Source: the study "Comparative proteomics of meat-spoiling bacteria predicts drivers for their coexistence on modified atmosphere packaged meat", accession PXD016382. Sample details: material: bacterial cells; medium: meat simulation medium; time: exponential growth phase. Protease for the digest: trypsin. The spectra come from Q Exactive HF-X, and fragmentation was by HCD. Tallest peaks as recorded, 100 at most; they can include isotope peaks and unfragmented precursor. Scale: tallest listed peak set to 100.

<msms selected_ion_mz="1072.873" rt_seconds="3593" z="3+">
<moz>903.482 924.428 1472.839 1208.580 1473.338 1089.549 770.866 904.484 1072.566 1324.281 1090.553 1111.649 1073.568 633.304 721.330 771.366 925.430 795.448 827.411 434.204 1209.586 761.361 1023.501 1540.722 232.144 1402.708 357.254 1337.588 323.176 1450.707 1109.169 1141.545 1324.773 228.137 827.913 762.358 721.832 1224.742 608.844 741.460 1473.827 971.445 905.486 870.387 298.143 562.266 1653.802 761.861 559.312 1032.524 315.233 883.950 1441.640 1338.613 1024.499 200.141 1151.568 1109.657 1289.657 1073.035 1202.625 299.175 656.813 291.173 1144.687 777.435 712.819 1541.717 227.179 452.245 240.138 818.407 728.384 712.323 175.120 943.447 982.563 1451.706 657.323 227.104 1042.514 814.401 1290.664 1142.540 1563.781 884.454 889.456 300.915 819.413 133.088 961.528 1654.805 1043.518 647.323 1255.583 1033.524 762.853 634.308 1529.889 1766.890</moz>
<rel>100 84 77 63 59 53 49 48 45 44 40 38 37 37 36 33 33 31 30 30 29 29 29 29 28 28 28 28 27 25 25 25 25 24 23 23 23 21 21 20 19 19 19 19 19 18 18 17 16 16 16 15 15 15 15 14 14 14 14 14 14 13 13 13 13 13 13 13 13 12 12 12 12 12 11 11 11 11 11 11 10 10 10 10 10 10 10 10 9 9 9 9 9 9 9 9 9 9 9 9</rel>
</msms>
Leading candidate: HGDTGMGTLTGLNGEVIILEGQVYQAQSDGR [very high]
Modifications: none
Molecular formula: C135H218N40O49S
Bonds covered: 19 of 30
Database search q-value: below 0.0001
Species: Leuconostoc gelidum
Measured neutral mass: 3215.597 Da
Identified fragments: 175.120 [y1] | 232.144 [y2] | 434.204 [y4] | 562.266 [y5] | 633.304 [y6] | 634.308 [y6 isotope] | 656.813 [b14++] | 712.323 [b15-H2O++] | 712.819 [b15-NH3++] | 721.330 [b15++] | 721.832 [b15++ isotope] | 761.361 [y7] | 762.358 [y7 isotope] | 770.866 [b16++] | 771.366 [b16++ isotope] | 818.407 [b17-H2O++] | 827.411 [b17++] | 827.913 [b17++ isotope] | 870.387 [b9] | 883.950 [b18++] | 884.454 [b18++ isotope] | 924.428 [y8] | 925.430 [y8 isotope] | 971.445 [b10] | 1023.501 [y9] | 1024.499 [y9 isotope] | 1141.545 [b12] | 1142.540 [b12 isotope] | 1151.568 [y10] | 1208.580 [y11] | 1209.586 [y11 isotope] | 1255.583 [b13] | 1441.640 [b15] | 1450.707 [y13] | 1451.706 [y13 isotope] | 1540.722 [b16] | 1541.717 [b16 isotope] | 1563.781 [y14] | 1653.802 [b17] | 1654.805 [b17 isotope] | 1766.890 [b18]